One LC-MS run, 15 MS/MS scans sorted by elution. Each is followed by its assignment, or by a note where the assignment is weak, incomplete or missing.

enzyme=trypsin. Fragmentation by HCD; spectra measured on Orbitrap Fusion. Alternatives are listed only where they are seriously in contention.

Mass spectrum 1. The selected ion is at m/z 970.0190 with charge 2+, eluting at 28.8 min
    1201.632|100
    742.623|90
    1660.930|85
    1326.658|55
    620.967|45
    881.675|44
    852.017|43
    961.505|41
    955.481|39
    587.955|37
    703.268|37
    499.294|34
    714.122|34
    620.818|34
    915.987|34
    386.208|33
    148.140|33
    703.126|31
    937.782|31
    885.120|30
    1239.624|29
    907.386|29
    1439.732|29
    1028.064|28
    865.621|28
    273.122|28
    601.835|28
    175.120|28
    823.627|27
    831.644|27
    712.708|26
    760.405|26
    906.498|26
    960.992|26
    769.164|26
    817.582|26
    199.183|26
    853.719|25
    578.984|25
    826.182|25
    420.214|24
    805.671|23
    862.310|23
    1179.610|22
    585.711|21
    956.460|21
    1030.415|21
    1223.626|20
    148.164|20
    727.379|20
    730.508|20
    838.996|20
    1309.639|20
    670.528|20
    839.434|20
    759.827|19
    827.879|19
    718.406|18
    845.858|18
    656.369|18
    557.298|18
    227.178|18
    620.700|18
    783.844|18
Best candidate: ILNSAISNAVNNHGLDASK at M+1
Estimated confidence: 85%
Could also be: something unlisted, 15%
Theoretical neutral mass: 1936.9967 Da
Assignments: y13 at 1326.658; b5 at 499.294; y12 at 1239.624; y14 at 1439.732; a2 at 199.183; y4 at 420.214; y7 at 727.379; y13-NH3 at 1309.639; b2 at 227.178

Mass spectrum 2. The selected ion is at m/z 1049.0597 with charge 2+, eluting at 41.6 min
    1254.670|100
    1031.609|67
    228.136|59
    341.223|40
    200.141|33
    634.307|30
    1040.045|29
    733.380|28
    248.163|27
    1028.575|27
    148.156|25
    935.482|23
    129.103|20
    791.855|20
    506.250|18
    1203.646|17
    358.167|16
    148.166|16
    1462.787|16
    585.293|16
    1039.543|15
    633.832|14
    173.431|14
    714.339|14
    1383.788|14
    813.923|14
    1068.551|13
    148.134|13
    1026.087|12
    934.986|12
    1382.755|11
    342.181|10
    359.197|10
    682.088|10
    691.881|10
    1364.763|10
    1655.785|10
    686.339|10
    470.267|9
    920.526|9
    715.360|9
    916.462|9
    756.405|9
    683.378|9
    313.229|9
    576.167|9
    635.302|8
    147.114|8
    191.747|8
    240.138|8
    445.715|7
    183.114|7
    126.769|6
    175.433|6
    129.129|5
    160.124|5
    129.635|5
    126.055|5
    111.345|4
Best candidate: NLLEDEKPEPVVVQEETK at M+1
Estimated confidence: 99%
Theoretical neutral mass: 2095.0685 Da
Assignments: y11 at 1254.670; b2 at 228.136; b3 at 341.223; a2 at 200.141; y5 at 634.307; prec-NH3++ at 1040.045; y6 at 733.380; y2 at 248.163; y9 at 1028.575; y16++ isotope at 935.482; y1-H2O at 129.103; y4 at 506.250; internal-LED at 358.167; b13 at 1462.787; b5 at 585.293; prec-H2O++ at 1039.543; b6 at 714.339; y14++ at 813.923; y16++ at 934.986; y12 at 1382.755; y3-H2O at 359.197; y12++ at 691.881; y12-H2O at 1364.763; a6 at 686.339; b4 at 470.267; y6-H2O at 715.360; b16-NH3++ at 916.462; y13++ at 756.405; y12-NH3++ at 683.378; a3 at 313.229; y1 at 147.114

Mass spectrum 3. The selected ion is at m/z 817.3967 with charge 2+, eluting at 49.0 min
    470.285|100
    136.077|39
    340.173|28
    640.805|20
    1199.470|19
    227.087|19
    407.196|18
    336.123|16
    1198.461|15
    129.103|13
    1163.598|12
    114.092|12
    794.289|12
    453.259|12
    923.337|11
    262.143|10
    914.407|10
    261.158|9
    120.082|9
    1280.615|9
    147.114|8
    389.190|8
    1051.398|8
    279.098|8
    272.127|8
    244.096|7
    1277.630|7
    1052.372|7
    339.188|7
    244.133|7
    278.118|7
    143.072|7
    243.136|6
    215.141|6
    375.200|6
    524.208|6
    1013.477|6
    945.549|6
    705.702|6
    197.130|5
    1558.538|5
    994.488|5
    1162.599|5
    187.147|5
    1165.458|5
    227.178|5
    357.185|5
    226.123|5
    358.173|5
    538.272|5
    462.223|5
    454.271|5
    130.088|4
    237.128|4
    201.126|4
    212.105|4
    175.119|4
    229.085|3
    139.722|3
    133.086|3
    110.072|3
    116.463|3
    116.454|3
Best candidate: LTYNQVNDFYNNK at M+1
Estimated confidence: 95%
Theoretical neutral mass: 1631.7580 Da
Assignments: imm Y at 136.077; y1-H2O at 129.103; y7 at 914.407; y2 at 261.158; imm F at 120.082; y1 at 147.114; y2-NH3 at 244.133; b2 at 215.141; y3 at 375.200; y8 at 1013.477; b2-H2O at 197.130; a2 at 187.147; y3-NH3 at 358.173; y4 at 538.272; y1-NH3 at 130.088

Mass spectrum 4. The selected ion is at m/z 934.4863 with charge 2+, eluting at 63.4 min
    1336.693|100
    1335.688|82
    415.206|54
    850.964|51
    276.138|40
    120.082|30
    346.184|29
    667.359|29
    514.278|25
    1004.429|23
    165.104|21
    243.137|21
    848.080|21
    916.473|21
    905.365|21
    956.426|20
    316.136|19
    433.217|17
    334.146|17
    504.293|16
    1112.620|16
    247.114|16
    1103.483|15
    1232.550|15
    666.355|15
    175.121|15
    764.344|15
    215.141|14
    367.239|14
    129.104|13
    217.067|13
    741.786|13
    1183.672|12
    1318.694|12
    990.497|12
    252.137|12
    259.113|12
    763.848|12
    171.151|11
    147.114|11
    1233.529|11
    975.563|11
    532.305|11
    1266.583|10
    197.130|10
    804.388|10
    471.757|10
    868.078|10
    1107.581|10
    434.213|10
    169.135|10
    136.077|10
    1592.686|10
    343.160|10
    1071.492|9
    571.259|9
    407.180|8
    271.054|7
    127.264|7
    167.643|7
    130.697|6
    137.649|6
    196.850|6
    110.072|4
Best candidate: VVM[Oxidation]SVPMTNFNVNAVTK at M+1
Estimated confidence: 85%
Could also be: something unlisted, 15%
Theoretical neutral mass: 1865.9379 Da
Assignments: y12 isotope at 1336.693; y12 at 1335.688; b4-H2O at 415.206; imm F at 120.082; b3 at 346.184; b5-H2O at 514.278; internal-VM[Oxidation]S-H2O at 316.136; b4 at 433.217; internal-VM[Oxidation]S at 334.146; y1-H2O at 129.104; a2 at 171.151; y1 at 147.114; y10 at 1107.581

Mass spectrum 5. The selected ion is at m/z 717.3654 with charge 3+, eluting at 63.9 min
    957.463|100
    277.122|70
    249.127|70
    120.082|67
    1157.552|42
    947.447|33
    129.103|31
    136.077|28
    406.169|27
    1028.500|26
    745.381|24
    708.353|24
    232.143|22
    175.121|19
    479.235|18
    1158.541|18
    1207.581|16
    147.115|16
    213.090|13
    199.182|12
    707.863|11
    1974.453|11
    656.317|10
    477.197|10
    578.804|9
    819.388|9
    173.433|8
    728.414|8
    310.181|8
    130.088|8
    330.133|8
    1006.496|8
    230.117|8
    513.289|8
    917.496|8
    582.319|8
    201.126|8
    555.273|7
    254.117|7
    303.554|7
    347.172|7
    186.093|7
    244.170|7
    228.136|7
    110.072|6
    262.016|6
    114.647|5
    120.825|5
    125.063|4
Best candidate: KFDLLEDQTIGAYTHAN[Deamidated]GR
Estimated confidence: 90%
Theoretical neutral mass: 2149.0440 Da
Assignments: imm F at 120.082; y9 at 947.447; imm Y at 136.077; y2 at 232.143; y1 at 175.121; y6 at 656.317; y7 at 819.388; b6-H2O at 728.414; y5 at 555.273; y3 at 347.172; imm H at 110.072

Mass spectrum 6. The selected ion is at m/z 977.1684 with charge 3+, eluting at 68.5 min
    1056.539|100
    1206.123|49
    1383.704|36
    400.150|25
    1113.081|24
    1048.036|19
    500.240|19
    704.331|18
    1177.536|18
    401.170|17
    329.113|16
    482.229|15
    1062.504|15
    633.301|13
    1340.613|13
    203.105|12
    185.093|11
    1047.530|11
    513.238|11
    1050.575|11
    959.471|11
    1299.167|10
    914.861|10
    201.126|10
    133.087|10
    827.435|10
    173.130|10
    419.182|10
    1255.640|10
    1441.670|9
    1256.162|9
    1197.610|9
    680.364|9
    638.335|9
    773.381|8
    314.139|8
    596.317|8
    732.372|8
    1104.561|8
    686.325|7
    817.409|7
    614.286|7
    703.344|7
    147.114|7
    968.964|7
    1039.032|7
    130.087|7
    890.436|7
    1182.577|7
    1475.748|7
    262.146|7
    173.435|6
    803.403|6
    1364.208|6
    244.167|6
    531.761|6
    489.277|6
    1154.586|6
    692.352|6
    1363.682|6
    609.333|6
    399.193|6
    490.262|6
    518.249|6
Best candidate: TTESVWIPTARPDALIN[Deamidated]GSNHASSQFK at M+1
Estimated confidence: 90%
Theoretical neutral mass: 2927.4413 Da
Assignments: y20++ at 1056.539; y22++ at 1206.123; y21++ at 1113.081; y20-NH3++ at 1048.036; b5-H2O at 500.240; b6 at 704.331; y11 at 1177.536; b4-H2O at 401.170; y10 at 1062.504; b2 at 203.105; b2-H2O at 185.093; y20-H2O++ at 1047.530; y24++ at 1299.167; b4 at 419.182; y23++ at 1255.640; y22-NH3++ at 1197.610; internal-PTARPD at 638.335; b3-H2O at 314.139; y5 at 596.317; y21-NH3++ at 1104.561; b6-H2O at 686.325; b7 at 817.409; y1 at 147.114; y1-NH3 at 130.087; y10++ at 531.761; y25++ at 1363.682; b5 at 518.249

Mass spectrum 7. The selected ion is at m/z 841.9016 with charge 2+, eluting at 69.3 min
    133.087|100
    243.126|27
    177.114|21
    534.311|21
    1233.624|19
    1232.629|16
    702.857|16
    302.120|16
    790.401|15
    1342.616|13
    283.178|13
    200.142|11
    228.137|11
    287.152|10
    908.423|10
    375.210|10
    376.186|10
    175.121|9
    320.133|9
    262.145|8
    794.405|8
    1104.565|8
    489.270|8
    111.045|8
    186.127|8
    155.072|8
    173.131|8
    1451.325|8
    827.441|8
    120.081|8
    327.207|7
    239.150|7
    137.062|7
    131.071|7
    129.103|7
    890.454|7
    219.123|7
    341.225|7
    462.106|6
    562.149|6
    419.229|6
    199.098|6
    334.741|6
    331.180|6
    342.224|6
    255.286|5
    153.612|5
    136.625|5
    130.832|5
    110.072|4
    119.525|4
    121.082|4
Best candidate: TSMMGANSISN[Deamidated]VLNDK
Estimated confidence: 85%
Could also be: something unlisted, 15%
Theoretical neutral mass: 1681.7651 Da
Assignments: y12 isotope at 1233.624; y12 at 1232.629; b3-H2O at 302.120; y7 at 790.401; y3 at 376.186; b3 at 320.133; y2 at 262.145; y10 at 1104.565; y4 at 489.270; y1-H2O at 129.103

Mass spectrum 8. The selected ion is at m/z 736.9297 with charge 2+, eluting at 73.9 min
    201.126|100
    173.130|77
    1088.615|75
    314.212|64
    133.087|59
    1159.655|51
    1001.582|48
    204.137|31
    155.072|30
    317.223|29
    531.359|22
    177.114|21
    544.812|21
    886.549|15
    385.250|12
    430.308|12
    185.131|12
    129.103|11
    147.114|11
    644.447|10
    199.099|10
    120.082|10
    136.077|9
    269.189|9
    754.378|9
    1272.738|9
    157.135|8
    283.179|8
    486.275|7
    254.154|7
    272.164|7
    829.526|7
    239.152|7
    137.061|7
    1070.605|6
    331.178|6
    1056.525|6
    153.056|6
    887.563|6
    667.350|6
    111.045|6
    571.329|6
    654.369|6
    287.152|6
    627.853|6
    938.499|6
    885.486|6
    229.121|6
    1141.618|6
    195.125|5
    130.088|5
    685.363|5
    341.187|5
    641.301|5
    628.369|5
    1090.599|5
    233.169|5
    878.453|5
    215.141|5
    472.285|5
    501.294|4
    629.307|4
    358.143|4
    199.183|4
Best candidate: SLLASN[Deamidated]GGQITILGK
Estimated confidence: 99%
Theoretical neutral mass: 1471.8246 Da
Assignments: b2 at 201.126; a2 at 173.130; y11 at 1088.615; b3 at 314.212; y12 at 1159.655; y10 at 1001.582; y2 at 204.137; y3 at 317.223; y5 at 531.359; y11++ at 544.812; y9 at 886.549; b4 at 385.250; y4 at 430.308; internal-LA at 185.131; y1-H2O at 129.103; y1 at 147.114; y6 at 644.447; y13 at 1272.738; internal-LA-CO at 157.135; internal-LAS-H2O at 254.154; internal-LAS at 272.164; y8 at 829.526; y11-H2O at 1070.605; y12-H2O++ at 571.329; y1-NH3 at 130.088; internal-IT at 215.141; b5 at 472.285; y10++ at 501.294; internal-N[Deamidated]GGQ at 358.143

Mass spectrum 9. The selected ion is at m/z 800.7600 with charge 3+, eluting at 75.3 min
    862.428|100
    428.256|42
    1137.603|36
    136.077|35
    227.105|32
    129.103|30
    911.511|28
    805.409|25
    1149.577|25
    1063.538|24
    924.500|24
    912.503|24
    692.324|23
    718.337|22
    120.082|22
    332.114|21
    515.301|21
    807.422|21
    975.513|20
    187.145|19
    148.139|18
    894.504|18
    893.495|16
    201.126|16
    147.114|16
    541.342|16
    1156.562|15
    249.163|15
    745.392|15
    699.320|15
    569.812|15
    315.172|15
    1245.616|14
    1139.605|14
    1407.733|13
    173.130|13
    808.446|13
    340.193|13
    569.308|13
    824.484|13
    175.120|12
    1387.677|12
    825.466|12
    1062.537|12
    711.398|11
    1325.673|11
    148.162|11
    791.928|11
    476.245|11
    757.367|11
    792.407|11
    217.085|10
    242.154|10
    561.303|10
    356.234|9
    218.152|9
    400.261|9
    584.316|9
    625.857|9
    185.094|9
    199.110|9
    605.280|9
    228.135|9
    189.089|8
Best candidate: VPHTIYLSPEISSIGLSEEEAK at M+1
Estimated confidence: 90%
Theoretical neutral mass: 2398.2268 Da
Assignments: y8 at 862.428; b10 at 1137.603; imm Y at 136.077; y1-H2O at 129.103; b8 at 911.511; y7 at 805.409; y11 at 1149.577; y10 isotope at 1063.538; y6 at 692.324; y9 at 975.513; b8-H2O isotope at 894.504; b8-H2O at 893.495; y2-NH3 at 201.126; y1 at 147.114; b10++ isotope at 569.812; internal-PEI at 340.193; b10++ at 569.308; b7 at 824.484; y10 at 1062.537; b6 at 711.398; y4 at 476.245; y2 at 218.152; b11++ at 625.857; y5 at 605.280

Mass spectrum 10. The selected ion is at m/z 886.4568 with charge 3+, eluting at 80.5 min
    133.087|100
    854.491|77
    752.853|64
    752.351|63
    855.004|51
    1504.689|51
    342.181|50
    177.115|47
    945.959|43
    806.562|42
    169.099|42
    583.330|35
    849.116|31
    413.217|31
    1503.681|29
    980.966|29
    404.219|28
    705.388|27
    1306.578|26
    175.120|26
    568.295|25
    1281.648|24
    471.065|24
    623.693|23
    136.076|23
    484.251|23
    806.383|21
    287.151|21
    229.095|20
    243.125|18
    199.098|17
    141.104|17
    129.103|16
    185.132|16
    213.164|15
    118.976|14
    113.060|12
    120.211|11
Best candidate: NNLAAVLAPNDEM[Oxidation]AQQAAITSIEQK at M+1
Estimated confidence: 60%
Could also be: NNLAAVLAPN[Deamidated]DEM[Oxidation]AQQAAITSIEQK, 15%; NNLAAVLAPNDEM[Oxidation]AQQ[Deamidated]AAITSIEQK, 5%; NNLAAVLAPNDEM[Oxidation]AQ[Deamidated]QAAITSIEQK, 5%
Either deamidation, or the instrument picked a heavier isotope.
Assignments, assuming the first: b3 at 342.181; b6 at 583.330; b4 at 413.217; y18++ at 980.966; y3 at 404.219; y6 at 705.388; b5 at 484.251; b2 at 229.095; y1-H2O at 129.103

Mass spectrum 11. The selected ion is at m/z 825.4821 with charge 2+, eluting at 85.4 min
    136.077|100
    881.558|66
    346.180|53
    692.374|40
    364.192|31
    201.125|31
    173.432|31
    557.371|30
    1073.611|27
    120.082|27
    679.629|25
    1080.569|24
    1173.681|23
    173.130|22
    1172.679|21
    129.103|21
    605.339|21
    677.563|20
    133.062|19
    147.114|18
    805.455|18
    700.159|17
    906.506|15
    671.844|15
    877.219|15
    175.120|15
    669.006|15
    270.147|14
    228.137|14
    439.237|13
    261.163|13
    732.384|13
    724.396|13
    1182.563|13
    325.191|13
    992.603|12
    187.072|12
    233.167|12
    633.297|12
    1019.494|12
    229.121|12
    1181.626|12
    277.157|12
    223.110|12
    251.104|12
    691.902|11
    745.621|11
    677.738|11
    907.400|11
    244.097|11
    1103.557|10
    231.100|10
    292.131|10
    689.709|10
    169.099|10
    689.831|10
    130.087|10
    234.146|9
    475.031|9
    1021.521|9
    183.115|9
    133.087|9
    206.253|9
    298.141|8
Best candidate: ISYLYQPLNPSILK at M+1
Estimated confidence: 90%
Theoretical neutral mass: 1647.9236 Da
Assignments: imm Y at 136.077; y8 at 881.558; b3-H2O at 346.180; b3 at 364.192; b2 at 201.125; y5 at 557.371; y10 isotope at 1173.681; a2 at 173.130; y10 at 1172.679; y1-H2O at 129.103; y1 at 147.114; internal-PLN at 325.191; y1-NH3 at 130.087; b2-H2O at 183.115

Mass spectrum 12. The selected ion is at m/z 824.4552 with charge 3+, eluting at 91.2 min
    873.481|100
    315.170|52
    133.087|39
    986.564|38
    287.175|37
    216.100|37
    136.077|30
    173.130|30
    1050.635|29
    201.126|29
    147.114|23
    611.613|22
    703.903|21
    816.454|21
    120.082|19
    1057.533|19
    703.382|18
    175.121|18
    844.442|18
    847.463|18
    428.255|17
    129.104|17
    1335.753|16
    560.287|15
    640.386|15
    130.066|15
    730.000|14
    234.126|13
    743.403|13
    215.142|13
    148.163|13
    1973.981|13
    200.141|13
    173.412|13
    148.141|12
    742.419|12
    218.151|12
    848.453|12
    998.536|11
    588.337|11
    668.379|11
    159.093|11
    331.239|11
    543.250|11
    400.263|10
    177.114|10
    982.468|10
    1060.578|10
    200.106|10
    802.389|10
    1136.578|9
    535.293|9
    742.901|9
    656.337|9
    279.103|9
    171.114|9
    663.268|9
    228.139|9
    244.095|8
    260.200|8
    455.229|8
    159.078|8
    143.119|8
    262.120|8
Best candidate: TGGVITGGVQQASTNLIGLDEQIAK at M+1
Estimated confidence: 99%
Theoretical neutral mass: 2469.3075 Da
Assignments: y8 at 873.481; b4 at 315.170; y9 at 986.564; a4 at 287.175; b3 at 216.100; y2-NH3 at 201.126; y1 at 147.114; y7 at 816.454; b5 at 428.255; y1-H2O at 129.104; y2-H2O at 200.141; b9 at 742.419; y2 at 218.151; b11 at 998.536; y5 at 588.337; y3 at 331.239; a5 at 400.263; b2 at 159.078

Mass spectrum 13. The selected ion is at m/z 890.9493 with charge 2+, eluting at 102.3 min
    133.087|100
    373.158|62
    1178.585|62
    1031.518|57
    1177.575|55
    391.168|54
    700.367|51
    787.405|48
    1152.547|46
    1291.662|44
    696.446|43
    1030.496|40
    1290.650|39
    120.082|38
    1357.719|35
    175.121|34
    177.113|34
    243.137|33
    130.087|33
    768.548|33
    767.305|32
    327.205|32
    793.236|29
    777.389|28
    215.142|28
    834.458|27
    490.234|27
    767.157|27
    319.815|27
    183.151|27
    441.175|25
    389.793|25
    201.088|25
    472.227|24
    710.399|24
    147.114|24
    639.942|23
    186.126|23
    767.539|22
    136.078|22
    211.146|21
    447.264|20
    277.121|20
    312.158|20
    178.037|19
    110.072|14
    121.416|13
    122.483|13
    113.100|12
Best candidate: EFNVLFGWSPNNDLK at M+1
Estimated confidence: 99%
Theoretical neutral mass: 1778.8628 Da
Assignments: b3-H2O at 373.158; b10 isotope at 1178.585; b10 at 1177.575; b3 at 391.168; y6 at 700.367; y7 at 787.405; y11 isotope at 1291.662; y9 at 1030.496; y11 at 1290.650; imm F at 120.082; y1-NH3 at 130.087; internal-NVL at 327.205; b4 at 490.234; internal-PNND at 441.175; b4-H2O at 472.227; y1 at 147.114; b2 at 277.121

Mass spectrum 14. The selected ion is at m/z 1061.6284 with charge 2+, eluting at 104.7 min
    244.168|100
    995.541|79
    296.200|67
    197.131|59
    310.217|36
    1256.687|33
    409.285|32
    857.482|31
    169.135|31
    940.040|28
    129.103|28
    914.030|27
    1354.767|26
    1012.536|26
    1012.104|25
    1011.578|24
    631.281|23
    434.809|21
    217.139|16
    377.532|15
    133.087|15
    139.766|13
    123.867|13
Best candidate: VPVITGSLVDLAVQLEKDPK at M+1
Estimated confidence: 90%
Theoretical neutral mass: 2120.2093 Da
Assignments: y2 at 244.168; b3 at 296.200; b2 at 197.131; internal-PVI at 310.217; b4 at 409.285; y7 at 857.482; a2 at 169.135; y1-H2O at 129.103; y12 at 1354.767; y19++ at 1011.578

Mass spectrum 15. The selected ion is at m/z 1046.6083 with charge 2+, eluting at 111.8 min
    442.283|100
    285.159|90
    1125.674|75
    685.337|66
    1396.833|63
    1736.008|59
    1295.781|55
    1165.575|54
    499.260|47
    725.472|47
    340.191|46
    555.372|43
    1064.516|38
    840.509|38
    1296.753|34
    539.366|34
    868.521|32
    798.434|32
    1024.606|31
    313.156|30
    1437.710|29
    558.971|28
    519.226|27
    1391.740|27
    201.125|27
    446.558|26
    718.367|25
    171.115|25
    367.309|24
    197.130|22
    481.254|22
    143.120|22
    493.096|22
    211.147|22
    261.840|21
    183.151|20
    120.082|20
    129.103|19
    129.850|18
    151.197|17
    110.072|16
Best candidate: AVNAPLETGITAIDAVLPIGR at M+1
Estimated confidence: 99%
Theoretical neutral mass: 2090.1736 Da
Assignments: y4 at 442.283; b3 at 285.159; y11 at 1125.674; y14 at 1396.833; y17 at 1736.008; y13 at 1295.781; y7 at 725.472; internal-PLE at 340.191; y5 at 555.372; y8 at 840.509; y17++ at 868.521; b2 at 171.115; a2 at 143.120; internal-PL at 211.147; internal-PL-CO at 183.151